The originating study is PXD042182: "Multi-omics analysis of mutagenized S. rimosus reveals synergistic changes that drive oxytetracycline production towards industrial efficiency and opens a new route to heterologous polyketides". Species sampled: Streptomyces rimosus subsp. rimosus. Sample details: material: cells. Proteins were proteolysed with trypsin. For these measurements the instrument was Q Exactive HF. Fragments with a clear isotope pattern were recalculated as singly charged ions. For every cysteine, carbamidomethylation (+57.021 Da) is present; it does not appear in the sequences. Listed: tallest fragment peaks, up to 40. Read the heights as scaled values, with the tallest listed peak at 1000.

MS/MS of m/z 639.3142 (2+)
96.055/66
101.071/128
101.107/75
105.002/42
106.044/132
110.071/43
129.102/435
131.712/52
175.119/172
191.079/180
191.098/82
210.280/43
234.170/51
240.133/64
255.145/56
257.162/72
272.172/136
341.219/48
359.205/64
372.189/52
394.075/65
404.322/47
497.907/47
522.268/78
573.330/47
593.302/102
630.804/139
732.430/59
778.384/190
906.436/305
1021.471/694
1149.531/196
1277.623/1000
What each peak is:
1277.62 → prec
1021.47 → y9
906.44 → y8
1149.53 → y10
778.38 → y7
175.12 → y1
630.80 → prec-17^2+
272.17 → y2
101.07 → Imm-Q
593.30 → y5
522.27 → y4
101.11 → a1
257.16 → b2
240.13 → b2-17
359.21 → y3
255.15 → y2-17
372.19 → b3
Best hit: KQDQGQAYSPR (very high, 99%)
Modified residues: none | Elemental formula: C53H84N18O19 | Monoisotopic mass: 1276.6160 Da | Precursor mass error: -1.7 ppm | Protein: Uncharacterized protein (SRIMR7_38020, A0ABY3ZCF2) | Organism: Streptomyces rimosus | Residues the ladder does not order: G5-Q6